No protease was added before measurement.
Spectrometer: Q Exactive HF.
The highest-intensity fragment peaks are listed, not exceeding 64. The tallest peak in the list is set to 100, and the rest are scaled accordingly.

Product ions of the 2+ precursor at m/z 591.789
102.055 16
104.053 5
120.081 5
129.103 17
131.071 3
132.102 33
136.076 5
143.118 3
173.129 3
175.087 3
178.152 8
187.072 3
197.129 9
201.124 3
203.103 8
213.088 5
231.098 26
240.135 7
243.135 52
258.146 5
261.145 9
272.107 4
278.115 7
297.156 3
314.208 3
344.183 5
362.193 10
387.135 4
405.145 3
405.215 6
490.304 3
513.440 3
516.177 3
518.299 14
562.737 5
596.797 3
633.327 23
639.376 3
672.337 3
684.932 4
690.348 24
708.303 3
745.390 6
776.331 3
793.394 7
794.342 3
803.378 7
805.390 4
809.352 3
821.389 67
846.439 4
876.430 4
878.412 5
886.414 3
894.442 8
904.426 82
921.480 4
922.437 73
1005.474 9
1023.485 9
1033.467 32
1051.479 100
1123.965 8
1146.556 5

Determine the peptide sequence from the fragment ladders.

The precursor m/z of 591.789 at charge 2+ translates to a neutral mass of 1181.563 Da.

y ions read from the C-terminal end; the starting point is water plus a proton (19.018):
y1 132.102: +113.084 = L/I
y2 261.145: +129.043 = E
y3 362.193: +101.048 = T
Gap from the last y ion to MH+: 820.38 = a gap of unknown composition

The b ions, taken from the N-terminus, build up from a proton (1.007):
b2 258.146: +257.139 = possibly E + K, or R + T (order not shown)
b3 405.215: +147.069 = F
b4 518.299: +113.084 = L/I
b5 633.327: +115.028 = D
b6 690.348: +57.021 = G
b7 821.389: +131.041 = M
b8 922.437: +101.048 = T
b9 1051.479: +129.042 = E
Subtract the last b ion from the whole peptide (MH+, less water): 113.08 = L/I

Result: [257.139 Da]FLDGMTEL, incomplete where a mass is shown. L = Leu or Ile.

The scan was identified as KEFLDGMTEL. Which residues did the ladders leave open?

Gap 257.139 -> KE (257.138)
Total: 1181.564 Da calculated, 1181.563 Da from the precursor.

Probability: 0.99
Fragment ions:
102.055: Imm-E
104.053: Imm-M
120.081: Imm-F
132.102: y1
203.103: internal TE-CO
213.088: internal TE-H2O
231.098: internal TE
240.135: b2-H2O
243.135: y2-H2O
258.146: b2
261.145: y2
344.183: y3-H2O
362.193: y3
405.145: internal DGMT
405.215: b3
490.304: a4
518.299: b4
633.327: b5
672.337: b6-H2O
690.348: b6
793.394: a7
803.378: b7-H2O
821.389: b7
894.442: a8
904.426: b8-H2O
922.437: b8
1023.485: a9
1033.467: b9-H2O
1051.479: b9